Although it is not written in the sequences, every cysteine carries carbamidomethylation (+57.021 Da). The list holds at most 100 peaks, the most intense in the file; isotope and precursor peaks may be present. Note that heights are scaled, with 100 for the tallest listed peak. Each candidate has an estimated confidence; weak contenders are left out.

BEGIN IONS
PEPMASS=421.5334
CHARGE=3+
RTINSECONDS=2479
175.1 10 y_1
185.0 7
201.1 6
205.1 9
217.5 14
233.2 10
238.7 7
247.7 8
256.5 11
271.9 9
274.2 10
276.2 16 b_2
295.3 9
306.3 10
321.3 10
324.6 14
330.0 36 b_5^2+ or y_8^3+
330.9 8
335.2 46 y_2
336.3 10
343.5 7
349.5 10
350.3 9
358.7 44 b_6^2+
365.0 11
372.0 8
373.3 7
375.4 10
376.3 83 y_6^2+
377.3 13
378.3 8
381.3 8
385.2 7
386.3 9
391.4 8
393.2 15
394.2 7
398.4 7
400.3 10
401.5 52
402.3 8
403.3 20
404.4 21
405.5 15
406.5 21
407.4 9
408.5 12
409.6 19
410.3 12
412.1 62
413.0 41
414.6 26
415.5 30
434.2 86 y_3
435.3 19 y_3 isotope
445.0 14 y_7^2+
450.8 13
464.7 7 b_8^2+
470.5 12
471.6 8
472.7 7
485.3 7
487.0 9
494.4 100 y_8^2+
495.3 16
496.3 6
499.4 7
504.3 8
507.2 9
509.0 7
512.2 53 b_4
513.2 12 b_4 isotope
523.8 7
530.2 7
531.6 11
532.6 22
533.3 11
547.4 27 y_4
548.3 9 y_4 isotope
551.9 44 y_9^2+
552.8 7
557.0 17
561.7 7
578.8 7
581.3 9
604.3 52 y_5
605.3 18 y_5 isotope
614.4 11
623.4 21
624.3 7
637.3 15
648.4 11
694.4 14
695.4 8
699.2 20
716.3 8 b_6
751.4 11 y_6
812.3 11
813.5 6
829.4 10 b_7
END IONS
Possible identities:
* CDVHFGLVCR | 99%
Mods: only the fixed ones
Formula: C53H83N17O15S2
Calculated mass: 1261.5696 Da
Explained intensity: 41%
Bond coverage: 9 of 9
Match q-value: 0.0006
Neutral mass: 1261.578 Da
Termini: one end was not made by the enzyme
Stretches of unproven order: none

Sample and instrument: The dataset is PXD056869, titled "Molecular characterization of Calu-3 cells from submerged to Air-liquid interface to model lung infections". Organism of origin: Homo sapiens. Sample conditions: strain: Calu-3; material: lung epithelial cells. Enzymatic digestion was performed using trypsin. How were the spectra acquired? On LTQ Orbitrap Velos, using CID. Fragments were measured at unit resolution, so match them within 0.5 m/z.